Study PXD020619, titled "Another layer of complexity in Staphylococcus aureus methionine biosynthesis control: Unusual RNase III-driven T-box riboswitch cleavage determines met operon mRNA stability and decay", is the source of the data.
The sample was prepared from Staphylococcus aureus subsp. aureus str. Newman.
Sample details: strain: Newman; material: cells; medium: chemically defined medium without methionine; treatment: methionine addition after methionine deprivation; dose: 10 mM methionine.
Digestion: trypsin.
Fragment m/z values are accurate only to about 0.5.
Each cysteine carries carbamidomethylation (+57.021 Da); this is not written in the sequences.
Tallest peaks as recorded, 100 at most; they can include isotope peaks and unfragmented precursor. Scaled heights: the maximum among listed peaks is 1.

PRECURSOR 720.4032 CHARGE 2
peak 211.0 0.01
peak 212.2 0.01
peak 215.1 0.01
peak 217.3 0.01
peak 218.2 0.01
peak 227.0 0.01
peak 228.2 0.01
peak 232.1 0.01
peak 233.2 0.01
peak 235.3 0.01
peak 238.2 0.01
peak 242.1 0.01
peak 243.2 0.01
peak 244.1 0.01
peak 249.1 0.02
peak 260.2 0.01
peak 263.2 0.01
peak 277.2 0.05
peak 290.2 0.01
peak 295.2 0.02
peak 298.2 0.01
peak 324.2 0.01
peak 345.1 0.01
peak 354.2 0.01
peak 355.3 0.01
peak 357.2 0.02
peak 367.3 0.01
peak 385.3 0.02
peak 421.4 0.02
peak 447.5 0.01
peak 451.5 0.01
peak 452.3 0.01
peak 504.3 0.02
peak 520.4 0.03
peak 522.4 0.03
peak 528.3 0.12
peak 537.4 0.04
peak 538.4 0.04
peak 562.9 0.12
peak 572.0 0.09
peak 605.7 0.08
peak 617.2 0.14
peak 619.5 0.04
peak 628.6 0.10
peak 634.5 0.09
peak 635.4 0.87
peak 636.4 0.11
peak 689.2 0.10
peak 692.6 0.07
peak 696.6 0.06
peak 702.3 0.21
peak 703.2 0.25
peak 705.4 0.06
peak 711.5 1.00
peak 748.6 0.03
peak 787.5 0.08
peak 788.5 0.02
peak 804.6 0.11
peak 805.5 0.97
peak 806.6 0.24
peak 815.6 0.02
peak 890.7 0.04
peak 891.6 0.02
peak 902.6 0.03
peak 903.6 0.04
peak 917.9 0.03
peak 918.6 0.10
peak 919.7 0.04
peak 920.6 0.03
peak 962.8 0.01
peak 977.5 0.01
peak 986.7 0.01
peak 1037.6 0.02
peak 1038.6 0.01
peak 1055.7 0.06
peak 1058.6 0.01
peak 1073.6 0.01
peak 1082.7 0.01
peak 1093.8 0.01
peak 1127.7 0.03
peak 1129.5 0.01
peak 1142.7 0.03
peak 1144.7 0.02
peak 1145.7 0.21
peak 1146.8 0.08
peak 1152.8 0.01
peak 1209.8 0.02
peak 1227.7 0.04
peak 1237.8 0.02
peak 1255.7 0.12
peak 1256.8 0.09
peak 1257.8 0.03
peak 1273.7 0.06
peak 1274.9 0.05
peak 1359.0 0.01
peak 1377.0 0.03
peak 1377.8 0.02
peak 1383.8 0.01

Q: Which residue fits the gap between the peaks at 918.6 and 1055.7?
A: Observed 137.1, residue mass 137.1, matched to histidine (H).

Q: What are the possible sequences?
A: R(+10)QPQDIGIHSIR(+10)
Conf.: almost certain

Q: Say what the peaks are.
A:
y3	385.3
y4	522.4
y6	692.6
y7	805.5
y10	1145.7
y11	1273.7
b2	295.2
b4	520.4
b6	748.6
b8	918.6
b9	1055.7
b9^2	528.3
b10	1142.7
b10^2	572.0
b11	1255.7
y4-H2O	504.3
y8-H2O	902.6
y8-NH3	903.6
y10-H2O	1127.7
b2-H2O	277.2
b5-H2O	617.2
b10-H2O^2	562.9
b11-H2O	1237.8
a11	1227.7
b11^2 or y11-H2O^2	628.6
b5 or y5	635.4
prec-H2O^2	711.5
y7 13C	806.6
b8 13C	919.7
y10 13C	1146.8
b11 13C	1256.8
y11 13C	1274.9